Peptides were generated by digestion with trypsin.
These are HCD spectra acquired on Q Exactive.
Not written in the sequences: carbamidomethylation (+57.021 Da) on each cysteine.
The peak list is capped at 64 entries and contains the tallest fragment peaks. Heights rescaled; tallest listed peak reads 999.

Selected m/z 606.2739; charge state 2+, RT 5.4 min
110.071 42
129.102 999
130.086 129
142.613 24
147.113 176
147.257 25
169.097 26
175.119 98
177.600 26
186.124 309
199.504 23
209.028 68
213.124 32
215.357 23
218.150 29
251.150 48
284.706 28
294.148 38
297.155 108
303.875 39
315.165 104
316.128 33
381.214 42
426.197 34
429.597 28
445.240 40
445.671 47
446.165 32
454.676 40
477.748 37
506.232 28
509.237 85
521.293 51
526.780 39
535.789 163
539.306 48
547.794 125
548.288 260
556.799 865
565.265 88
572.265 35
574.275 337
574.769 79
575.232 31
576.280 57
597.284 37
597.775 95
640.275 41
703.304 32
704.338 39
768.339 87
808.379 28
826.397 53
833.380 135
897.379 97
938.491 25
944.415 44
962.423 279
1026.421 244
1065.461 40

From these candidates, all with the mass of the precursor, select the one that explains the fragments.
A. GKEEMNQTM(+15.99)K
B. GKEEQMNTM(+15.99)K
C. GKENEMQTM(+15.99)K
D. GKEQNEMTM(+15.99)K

Which one? B, GKEEQMNTM(+15.99)K. Count of matched b and y ions: 7 for A, 11 for B, 6 for C and 6 for D.

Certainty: 99%
Matched peaks: y1 at 147.113, y2 at 294.148, y4 at 509.237, y5 at 640.275, y6 at 768.339, y7 at 897.379, y8 at 1026.421, b2 at 186.124, b3 at 315.165, b5 at 572.265, b6 at 703.304, y1-H2O at 129.102, y1-NH3 at 130.086, y4-CH4SO at 445.240, y5-CH4SO at 576.280, y6-CH4SO at 704.338, y7-CH4SO at 833.380, y8-CH4SO at 962.423, b2-NH3 at 169.097, b3-H2O at 297.155, b4-H2O at 426.197, parent-CH4SO²⁺ at 574.275